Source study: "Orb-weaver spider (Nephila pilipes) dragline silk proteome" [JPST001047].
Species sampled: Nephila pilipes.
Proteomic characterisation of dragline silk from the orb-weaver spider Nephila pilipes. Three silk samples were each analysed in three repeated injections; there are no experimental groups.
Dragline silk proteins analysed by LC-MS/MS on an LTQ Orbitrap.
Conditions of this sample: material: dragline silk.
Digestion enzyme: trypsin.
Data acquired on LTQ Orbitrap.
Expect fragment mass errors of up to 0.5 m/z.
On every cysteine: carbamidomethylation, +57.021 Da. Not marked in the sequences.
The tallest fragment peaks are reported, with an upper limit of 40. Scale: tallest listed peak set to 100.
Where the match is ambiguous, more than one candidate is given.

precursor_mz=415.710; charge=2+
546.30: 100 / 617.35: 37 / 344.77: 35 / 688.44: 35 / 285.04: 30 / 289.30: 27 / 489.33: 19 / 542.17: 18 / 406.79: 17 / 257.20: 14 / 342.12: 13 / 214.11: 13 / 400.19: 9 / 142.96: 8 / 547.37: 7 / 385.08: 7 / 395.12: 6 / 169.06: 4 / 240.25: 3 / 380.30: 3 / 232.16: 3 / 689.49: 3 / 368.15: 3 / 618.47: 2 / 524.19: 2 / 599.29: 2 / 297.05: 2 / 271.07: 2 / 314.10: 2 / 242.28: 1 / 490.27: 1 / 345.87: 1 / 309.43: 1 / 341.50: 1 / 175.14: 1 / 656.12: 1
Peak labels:
mz,ion
175.14,y(1) +R
232.16,y(2) +G
289.30,y(3) +G
489.33,y(5) +AE
546.30,y(6) +G
617.35,y(7) +A
688.44,y(8) +A
344.77,y(8)^2
380.30,y(9)^2 +A
142.96,b(2) +AA
214.11,b(3) +A
285.04,b(4) +A
342.12,b(5) +G
542.17,b(7) +AE
400.19,y(4)-H2O
395.12,b(6)-H2O
524.19,b(7)-H2O
257.20,a(4)
406.79,precursor-H2O^2
490.27,y(5) 13C
547.37,y(6) 13C
618.47,y(7) 13C
689.49,y(8) 13C
Candidate peptides:
1. AAAAGAEGGR (confidence 99%)
Modifications: none
Molecular formula: C32H55N13O13
Explained intensity: 93%
Bonds covered: 8 of 9
Protein: Major ampullate spidroin 3B variant 1 (MaSp3B1, A0A8X6QY90)
Location: 206-215
Organism: Nephila pilipes
Observed mass: 829.405 Da
Peptide ends: one end was not made by the enzyme
Residues the ladder does not order: A6-E7